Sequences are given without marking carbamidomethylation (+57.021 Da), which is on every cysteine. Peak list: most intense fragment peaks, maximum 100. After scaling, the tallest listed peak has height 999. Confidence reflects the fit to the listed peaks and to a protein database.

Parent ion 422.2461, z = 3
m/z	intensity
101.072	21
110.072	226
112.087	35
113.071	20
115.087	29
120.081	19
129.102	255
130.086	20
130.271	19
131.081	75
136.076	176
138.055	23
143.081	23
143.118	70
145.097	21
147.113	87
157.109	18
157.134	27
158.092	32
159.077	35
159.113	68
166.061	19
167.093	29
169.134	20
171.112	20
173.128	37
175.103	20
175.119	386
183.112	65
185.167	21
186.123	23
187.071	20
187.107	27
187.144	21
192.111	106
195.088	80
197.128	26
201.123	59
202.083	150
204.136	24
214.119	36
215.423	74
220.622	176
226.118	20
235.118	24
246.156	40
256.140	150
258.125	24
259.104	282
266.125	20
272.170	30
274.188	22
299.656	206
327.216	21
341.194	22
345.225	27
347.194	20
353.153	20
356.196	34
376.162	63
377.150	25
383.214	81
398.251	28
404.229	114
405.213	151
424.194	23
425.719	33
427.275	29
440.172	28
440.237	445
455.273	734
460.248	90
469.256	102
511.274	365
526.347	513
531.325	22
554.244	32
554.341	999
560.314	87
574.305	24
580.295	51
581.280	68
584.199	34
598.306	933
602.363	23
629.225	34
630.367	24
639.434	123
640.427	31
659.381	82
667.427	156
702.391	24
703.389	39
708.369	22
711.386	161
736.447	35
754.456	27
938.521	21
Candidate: RVAAGVLSAGHAR
Match confidence: confident, 99%
Mods: none | Molecular formula: C53H93N21O15 | Error: +0.4 ppm | Bond coverage: 10 of 12 | Precursor neutral mass: 1263.716 Da | Order not shown by the fragments: R1-A3
Marked peaks: imm H 110.07 | imm R-NH3 112.09 | int. AA-CO 115.09 | b2-NH3++ 120.08 | int. SA-CO 131.08 | int. AA 143.08 | int. VA-CO 143.12 | y1-H2O 157.11 | y1-NH3 158.09 | int. SA 159.08 | int. GH-CO 167.09 | int. VA 171.11 | int. LS-CO 173.13 | y1 175.12 | int. LS-H2O 183.11 | y3++ 192.11 | int. GH 195.09 | int. LS 201.12 | y4++ 220.62 | y2 246.16 | y5++ 256.14 | int. AGH 266.13 | y6++ 299.66 | b3 327.22 | y7-H2O++ 347.19 | y7++ 356.20 | y3 383.21 | b4 398.25 | a5 427.28 | y4 440.24 | b5 455.27 | y5 511.27 | a6 526.35 | b6 554.34 | y6-H2O 580.30 | y6-NH3 581.28 | y6 598.31 | a7 639.43 | b7 667.43 | y7 711.39 | b8-H2O 736.45 | b8 754.46 | y10 938.52

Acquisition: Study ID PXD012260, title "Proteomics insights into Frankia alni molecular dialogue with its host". This one is from Frankia alni ACN14a. Recorded for this sample: strain: ACN14a. Protease: trypsin. Instrument: Q Exactive.